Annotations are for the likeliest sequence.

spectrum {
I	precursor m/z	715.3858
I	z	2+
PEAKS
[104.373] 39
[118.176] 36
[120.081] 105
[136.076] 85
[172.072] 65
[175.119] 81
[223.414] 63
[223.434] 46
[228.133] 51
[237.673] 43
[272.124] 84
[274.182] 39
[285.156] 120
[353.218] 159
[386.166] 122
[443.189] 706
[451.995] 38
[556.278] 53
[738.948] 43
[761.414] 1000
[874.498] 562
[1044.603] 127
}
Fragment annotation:
ion	m/z
y1	175.119
y7	761.414
y8	874.498
y10	1044.603
b2	272.124
b3	386.166
b4	443.189
internal NG	172.072
internal IN	228.133
internal ING	285.156
Top hit: (carb)-DINGLLGETVTVR (probable)
Modified residues: carbamylation on the N-terminus
Mass error: -0.1 ppm
Explained intensity: 80%
Bond coverage: 6 of 12
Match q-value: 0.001
Source protein: Uncharacterized protein (NVIE_014250, A0A060HK41)

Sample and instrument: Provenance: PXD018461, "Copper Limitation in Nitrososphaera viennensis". Sample species: Nitrososphaera viennensis EN76. Proteins were subjected to digestion with trypsin. Instrument of acquisition: Q Exactive Plus. Where isotope peaks gave a fragment's charge, it was converted to its singly charged m/z.